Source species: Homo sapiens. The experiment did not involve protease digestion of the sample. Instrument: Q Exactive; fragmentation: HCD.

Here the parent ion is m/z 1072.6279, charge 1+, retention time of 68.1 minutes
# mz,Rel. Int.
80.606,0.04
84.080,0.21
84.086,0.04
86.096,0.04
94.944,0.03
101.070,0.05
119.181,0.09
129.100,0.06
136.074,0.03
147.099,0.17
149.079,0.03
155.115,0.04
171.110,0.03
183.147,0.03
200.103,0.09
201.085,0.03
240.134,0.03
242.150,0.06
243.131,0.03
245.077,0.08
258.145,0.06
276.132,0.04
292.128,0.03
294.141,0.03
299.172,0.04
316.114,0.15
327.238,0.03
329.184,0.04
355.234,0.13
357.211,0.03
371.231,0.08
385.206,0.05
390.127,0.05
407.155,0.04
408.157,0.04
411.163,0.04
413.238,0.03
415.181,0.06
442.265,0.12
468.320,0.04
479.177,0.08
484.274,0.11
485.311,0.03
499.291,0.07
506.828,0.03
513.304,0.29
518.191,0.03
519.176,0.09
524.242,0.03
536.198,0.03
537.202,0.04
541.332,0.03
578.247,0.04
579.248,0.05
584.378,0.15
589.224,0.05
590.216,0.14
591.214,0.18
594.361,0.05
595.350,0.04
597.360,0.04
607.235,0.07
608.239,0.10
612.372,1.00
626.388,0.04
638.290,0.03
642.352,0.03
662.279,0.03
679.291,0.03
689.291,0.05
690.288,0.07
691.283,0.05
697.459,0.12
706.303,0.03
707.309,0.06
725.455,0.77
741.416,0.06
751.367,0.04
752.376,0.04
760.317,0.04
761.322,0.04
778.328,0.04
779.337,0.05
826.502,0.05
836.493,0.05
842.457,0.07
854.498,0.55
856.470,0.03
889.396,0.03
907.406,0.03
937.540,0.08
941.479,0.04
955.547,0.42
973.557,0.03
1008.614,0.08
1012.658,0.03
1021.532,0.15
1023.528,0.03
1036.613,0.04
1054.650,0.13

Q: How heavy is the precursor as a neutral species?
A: The m/z less the proton mass (1.00728), all multiplied by 1, is 1071.621 Da.

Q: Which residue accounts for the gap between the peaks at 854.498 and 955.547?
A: The gap comes to 101.049. The residue that fits is threonine (T), residue mass 101.048.

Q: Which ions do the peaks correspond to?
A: 258.145 -> b2 +KE | 371.231 -> b3 +I | 442.265 -> b4 +A | 513.304 -> b5 +A | 612.372 -> b6 +V | 725.455 -> b7 +I | 854.498 -> b8 +E | 955.547 -> b9 +T | 594.361 -> b6-H2O | 595.350 -> b6-NH3 | 836.493 -> b8-H2O | 937.540 -> b9-H2O | 485.311 -> a5 | 584.378 -> a6 | 697.459 -> a7 | 826.502 -> a8 | 242.150 -> internal AAV | 355.234 -> internal IAAV | 385.206 -> internal EIAA | 413.238 -> internal AVIE | 84.080 -> Imm-K-NH3 | 86.096 -> Imm-L/I

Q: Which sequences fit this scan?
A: KEIAAVIETV
Assignment confidence: 99%